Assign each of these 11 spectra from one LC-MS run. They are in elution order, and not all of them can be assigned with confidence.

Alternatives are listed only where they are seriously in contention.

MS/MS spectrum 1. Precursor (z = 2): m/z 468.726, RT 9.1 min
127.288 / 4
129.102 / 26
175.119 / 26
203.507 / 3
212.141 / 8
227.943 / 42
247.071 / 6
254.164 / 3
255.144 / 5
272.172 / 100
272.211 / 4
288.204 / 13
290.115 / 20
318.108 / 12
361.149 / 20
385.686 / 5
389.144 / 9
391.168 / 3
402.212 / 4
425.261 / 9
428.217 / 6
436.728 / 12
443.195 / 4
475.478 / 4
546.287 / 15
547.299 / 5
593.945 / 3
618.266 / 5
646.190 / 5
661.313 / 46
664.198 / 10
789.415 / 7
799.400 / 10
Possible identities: {"M[+15.9949]KDEELR": "90%"}
PTMs: oxidation on M1 | Chemical formula: C37H65N11O15S | Calculated mass: 935.4382 Da | Stretches of unproven order: none
Annotation: [(175.119, "y(1)"), (212.141, "b(2)-CH4SO"), (288.204, "y(2)"), (391.168, "b(3)"), (436.728, "p-CH4SO(2+)"), (546.287, "y(4)"), (661.313, "y(5)"), (789.415, "y(6)")]

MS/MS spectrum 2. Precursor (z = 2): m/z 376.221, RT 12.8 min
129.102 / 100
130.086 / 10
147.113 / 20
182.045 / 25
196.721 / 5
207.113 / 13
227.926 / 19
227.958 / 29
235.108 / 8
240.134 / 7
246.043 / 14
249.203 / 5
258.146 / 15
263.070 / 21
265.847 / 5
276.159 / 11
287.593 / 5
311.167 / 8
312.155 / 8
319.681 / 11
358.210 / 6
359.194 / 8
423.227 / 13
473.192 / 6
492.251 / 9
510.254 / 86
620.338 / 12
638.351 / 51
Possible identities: none found

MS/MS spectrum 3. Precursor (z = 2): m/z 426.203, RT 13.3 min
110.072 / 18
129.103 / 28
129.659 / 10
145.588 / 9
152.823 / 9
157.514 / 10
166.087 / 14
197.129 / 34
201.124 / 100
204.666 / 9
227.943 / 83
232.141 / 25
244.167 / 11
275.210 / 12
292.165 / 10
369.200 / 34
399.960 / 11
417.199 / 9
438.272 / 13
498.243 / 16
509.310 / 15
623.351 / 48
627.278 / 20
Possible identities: {"[-17.0265]-QIEEHGR": "75%"}
Annotation: [(110.072, "H immonium"), (197.129, "a(2)"), (232.141, "y(2)"), (369.200, "y(3)"), (417.199, "p-H2O(2+)"), (498.243, "y(4)"), (627.278, "y(5)")]

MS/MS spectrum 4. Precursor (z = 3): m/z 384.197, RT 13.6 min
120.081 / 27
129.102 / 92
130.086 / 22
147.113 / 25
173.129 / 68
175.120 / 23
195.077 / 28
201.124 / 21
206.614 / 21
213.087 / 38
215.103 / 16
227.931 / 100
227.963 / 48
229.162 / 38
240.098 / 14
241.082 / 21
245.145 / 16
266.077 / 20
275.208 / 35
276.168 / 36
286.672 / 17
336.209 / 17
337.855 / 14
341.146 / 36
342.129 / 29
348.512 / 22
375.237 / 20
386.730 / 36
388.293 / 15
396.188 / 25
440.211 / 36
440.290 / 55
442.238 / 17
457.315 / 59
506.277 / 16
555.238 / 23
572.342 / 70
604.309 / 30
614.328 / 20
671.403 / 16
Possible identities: no reliable match

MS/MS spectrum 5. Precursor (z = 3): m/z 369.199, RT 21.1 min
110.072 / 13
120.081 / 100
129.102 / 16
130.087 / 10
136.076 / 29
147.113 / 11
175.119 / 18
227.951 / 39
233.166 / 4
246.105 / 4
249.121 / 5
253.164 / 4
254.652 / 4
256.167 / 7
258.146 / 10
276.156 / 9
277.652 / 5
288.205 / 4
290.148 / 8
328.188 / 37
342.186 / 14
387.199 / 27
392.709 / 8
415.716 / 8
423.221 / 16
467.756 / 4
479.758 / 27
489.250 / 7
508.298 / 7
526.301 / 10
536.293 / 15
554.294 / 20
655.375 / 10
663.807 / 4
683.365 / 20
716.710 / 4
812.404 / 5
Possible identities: {"FLREHFEK": "75%"}
Annotation: [(110.072, "H immonium"), (120.081, "F immonium"), (129.102, "y(1)-H2O"), (130.087, "y(1)-NH3"), (147.113, "y(1)"), (233.166, "a(2)"), (258.146, "y(2)-H2O"), (276.156, "y(2)"), (342.186, "b(5)(2+)"), (415.716, "b(6)(2+)"), (423.221, "y(3)"), (479.758, "y(7)(2+)"), (536.293, "internal LREH"), (683.365, "b(5)")]

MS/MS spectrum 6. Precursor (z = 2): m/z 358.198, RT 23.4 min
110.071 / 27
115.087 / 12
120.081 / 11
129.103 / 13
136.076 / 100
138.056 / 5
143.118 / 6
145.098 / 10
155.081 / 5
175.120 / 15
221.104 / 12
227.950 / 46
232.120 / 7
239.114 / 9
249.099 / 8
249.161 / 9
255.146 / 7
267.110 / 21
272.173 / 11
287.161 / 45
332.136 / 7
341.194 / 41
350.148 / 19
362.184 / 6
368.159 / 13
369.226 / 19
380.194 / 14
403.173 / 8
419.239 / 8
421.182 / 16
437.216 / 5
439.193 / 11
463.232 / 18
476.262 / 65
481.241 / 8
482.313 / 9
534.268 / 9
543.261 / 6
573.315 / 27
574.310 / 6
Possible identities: {"AAPGFPR": "90%"}
PTMs: none | Chemical formula: C33H50N10O8 | Calculated mass: 714.3813 Da | Stretches of unproven order: none
Annotation: [(115.087, "a(2)"), (120.081, "F immonium"), (175.120, "y(1)"), (255.146, "y(2)-NH3"), (272.173, "y(2)"), (287.161, "y(5)(2+)"), (419.239, "y(3)"), (476.262, "y(4)"), (573.315, "y(5)")]

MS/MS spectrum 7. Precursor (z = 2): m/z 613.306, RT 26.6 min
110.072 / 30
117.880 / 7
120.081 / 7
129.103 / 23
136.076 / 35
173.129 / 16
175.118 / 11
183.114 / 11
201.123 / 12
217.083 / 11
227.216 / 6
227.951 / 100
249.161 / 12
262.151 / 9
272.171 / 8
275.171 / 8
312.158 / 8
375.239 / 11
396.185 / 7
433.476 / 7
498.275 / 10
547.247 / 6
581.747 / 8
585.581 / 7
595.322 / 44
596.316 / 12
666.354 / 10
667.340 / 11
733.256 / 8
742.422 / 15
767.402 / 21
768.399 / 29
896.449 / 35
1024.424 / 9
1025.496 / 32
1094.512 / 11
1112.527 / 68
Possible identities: {"ISEQFMAMLR": "90%"}
PTMs: none | Chemical formula: C53H88N14O15S2 | Calculated mass: 1224.5995 Da | Stretches of unproven order: F5-L9
Annotation: [(120.081, "F immonium"), (173.129, "a(2)"), (175.118, "y(1)"), (183.114, "b(2)-H2O"), (201.123, "b(2)"), (312.158, "b(3)-H2O"), (768.399, "y(6)"), (896.449, "y(7)"), (1025.496, "y(8)"), (1094.512, "y(9)-H2O"), (1112.527, "y(9)")]

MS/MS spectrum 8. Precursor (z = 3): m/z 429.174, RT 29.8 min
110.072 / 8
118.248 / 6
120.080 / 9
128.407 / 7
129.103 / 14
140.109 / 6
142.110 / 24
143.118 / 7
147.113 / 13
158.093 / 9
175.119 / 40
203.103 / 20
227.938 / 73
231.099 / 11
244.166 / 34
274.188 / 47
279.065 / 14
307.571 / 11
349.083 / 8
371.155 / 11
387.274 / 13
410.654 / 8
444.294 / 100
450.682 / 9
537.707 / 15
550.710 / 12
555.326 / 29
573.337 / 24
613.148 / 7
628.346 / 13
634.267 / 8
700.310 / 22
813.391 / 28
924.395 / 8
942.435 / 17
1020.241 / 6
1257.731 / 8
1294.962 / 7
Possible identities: unknown

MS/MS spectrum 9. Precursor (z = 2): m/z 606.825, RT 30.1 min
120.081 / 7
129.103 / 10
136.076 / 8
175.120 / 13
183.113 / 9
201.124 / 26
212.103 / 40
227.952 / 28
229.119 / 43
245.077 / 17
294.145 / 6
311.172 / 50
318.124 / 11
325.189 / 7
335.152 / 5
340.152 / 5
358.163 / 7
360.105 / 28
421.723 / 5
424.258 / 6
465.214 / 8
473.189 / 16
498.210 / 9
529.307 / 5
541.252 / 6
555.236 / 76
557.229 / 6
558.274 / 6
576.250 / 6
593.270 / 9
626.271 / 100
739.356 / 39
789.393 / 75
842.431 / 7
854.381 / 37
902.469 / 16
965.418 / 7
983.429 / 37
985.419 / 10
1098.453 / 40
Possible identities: none found
A peptide near this m/z would explain some peaks: LDEDLAGYC[+57.0215]R (2+, m/z 606.27): y(1) 175.120, b(2) 229.119, y(2) 335.152, b(3) 358.163, b(4) 473.189, y(3) 498.210, y(4) 555.236, y(5) 626.271, y(6) 739.356, y(7) 854.381, y(8) 983.429, y(9) 1098.453

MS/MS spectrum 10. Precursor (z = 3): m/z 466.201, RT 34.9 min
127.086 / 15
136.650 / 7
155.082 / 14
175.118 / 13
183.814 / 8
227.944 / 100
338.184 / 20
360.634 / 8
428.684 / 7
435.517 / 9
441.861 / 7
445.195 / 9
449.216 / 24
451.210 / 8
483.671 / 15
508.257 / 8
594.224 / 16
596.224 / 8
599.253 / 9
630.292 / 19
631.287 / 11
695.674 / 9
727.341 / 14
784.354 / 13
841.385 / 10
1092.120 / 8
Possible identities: unknown

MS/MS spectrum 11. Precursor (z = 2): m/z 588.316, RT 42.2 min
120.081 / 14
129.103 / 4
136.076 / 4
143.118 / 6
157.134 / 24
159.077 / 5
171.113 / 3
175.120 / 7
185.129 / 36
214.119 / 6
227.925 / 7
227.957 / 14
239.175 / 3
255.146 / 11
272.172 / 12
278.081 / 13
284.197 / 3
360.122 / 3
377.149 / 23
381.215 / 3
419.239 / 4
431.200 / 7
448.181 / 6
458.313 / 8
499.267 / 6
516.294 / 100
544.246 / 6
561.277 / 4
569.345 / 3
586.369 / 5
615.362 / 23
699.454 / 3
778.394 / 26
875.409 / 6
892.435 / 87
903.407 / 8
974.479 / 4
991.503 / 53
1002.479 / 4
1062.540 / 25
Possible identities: {"LAVNRC[+57.0215]DTVK": "70%"}
Annotation: [(129.103, "y(1)-H2O"), (143.118, "internal AV-CO"), (157.134, "a(2)"), (171.113, "internal AV"), (185.129, "b(2)"), (214.119, "internal VN"), (284.197, "b(3)"), (381.215, "b(4)-NH3"), (778.394, "y(6)"), (875.409, "y(7)-NH3"), (892.435, "y(7)"), (974.479, "y(8)-NH3"), (991.503, "y(8)"), (1062.540, "y(9)")]

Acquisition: Species listed for the study: Mus musculus and Heterocephalus glaber. Digestion enzyme: trypsin. Instrument and fragmentation method: Orbitrap Exploris 480, HCD.